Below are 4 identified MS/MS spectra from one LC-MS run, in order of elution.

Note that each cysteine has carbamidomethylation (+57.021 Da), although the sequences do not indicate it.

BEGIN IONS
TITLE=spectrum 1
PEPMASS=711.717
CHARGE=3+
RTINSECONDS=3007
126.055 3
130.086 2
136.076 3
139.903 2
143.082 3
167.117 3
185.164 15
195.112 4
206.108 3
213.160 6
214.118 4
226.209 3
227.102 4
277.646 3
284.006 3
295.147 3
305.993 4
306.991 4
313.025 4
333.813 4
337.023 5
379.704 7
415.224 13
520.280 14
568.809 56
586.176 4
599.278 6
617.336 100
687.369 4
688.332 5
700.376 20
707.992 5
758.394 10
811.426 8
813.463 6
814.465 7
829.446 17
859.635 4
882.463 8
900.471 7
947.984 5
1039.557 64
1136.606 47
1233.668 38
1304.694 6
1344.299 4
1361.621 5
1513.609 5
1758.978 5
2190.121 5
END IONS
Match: LVGTSSAAAAAPPPELPEWLR - 90%
Interpreted peaks:
143.082 → int AA
167.117 → int PP-CO
185.164 → a2+
195.112 → int PP
213.160 → b2+
214.118 → int AAA
227.102 → int PE
520.280 → y8++
568.809 → y9++
617.336 → y10++
687.369 → b8+
700.376 → y5+
758.394 → b9+
811.426 → b10-H2O+
813.463 → y6+
829.446 → b10+
882.463 → b11-H2O+
900.471 → b11+
1039.557 → y8+
1136.606 → y9+
1233.668 → y10+
1304.694 → y11+

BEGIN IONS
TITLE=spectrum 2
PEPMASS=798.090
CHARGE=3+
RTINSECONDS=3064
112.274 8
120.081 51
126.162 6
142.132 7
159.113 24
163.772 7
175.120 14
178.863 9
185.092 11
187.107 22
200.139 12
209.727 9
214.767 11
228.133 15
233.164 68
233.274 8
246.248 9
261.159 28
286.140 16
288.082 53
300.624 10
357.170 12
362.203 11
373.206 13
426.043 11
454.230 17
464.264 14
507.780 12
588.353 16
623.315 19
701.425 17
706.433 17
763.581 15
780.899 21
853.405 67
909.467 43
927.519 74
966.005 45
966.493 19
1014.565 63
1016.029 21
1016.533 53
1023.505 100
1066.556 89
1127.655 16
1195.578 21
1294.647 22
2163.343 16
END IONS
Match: FLTTLQQFGNDISPEIGEKVR - 90%
Interpreted peaks:
120.081 → immonium F
175.120 → y1+
185.092 → int SP
233.164 → a2+
261.159 → b2+
362.203 → b3+
464.264 → y8++
507.780 → y9++
588.353 → y5+
701.425 → y6+
780.899 → y14++
927.519 → y8+
1014.565 → y9+
1016.029 → y18++
1066.556 → y19++
1127.655 → y10+

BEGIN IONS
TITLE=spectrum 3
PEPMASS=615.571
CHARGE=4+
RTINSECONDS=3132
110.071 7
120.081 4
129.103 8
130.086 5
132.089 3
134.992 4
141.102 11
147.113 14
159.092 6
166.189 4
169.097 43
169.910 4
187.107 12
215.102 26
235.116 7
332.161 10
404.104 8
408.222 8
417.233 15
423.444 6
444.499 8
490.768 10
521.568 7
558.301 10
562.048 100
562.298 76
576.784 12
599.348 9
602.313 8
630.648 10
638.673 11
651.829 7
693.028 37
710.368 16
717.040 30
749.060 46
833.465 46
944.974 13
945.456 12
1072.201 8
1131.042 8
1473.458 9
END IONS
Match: VDPAYLQHWQQLFPHGGAGPLK - 90%
Interpreted peaks:
110.071 → immonium H
120.081 → immonium F
129.103 → y1-H2O+
130.086 → y1-NH3+
147.113 → y1+
159.092 → immonium W
187.107 → a2+
215.102 → b2+
332.161 → int PAY
417.233 → y9++
490.768 → y10++
558.301 → y15+++
562.048 → y20++++
562.298 → y20++++ isotope
599.348 → y7+
638.673 → y17+++
693.028 → y18+++
749.060 → y20+++
833.465 → y9+

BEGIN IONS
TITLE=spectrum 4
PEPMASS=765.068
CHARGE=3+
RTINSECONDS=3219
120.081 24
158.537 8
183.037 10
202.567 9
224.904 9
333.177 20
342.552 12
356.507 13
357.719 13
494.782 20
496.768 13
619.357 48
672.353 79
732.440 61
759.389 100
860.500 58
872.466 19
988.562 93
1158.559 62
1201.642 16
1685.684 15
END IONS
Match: RFLTTLQQFGNDISPEIGEK - 90%
Interpreted peaks:
120.081 → immonium F
333.177 → y3+
357.719 → b6-H2O++
494.782 → b8++
619.357 → b5+
672.353 → y6+
732.440 → b6+
759.389 → y7+
860.500 → b7+
872.466 → y8+
988.562 → b8+
1158.559 → y11+

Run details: The sample derives from Homo sapiens. Protease: trypsin. Fragmentation mode: HCD.